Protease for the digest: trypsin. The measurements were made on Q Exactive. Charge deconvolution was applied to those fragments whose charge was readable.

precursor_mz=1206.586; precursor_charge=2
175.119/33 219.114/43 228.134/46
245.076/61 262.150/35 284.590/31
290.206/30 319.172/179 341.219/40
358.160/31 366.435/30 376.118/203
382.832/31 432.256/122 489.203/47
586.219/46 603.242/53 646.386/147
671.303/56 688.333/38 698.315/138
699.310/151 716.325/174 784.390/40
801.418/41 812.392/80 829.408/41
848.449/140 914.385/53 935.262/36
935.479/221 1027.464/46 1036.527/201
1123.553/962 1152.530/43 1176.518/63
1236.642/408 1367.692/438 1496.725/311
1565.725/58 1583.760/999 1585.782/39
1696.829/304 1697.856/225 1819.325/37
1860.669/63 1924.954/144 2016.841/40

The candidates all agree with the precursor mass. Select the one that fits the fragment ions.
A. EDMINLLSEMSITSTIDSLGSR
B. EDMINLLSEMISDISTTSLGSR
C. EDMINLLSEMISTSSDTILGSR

EDMINLLSEMISTSSDTILGSR, labeled C.

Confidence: 0.99
Peak annotations: {"y1": 175.12, "y2": 262.15, "y3": 319.17, "y4": 432.26, "y6": 646.39, "y8": 848.45, "y9": 935.48, "y10": 1036.53, "y11": 1123.55, "y12": 1236.64, "y13": 1367.69, "y14": 1496.73, "y15": 1583.76, "y16": 1696.83, "b2": 245.08, "b3": 376.12, "b4": 489.20, "b5": 603.24, "b6": 716.33, "b7": 829.41, "b10": 1176.52, "y15-H2O": 1565.73, "b5-NH3": 586.22, "b6-H2O": 698.32, "b6-NH3": 699.31, "b7-NH3": 812.39, "b9-H2O": 1027.46, "a6": 688.33, "a7": 801.42, "int. IN": 228.13, "int. INL": 341.22}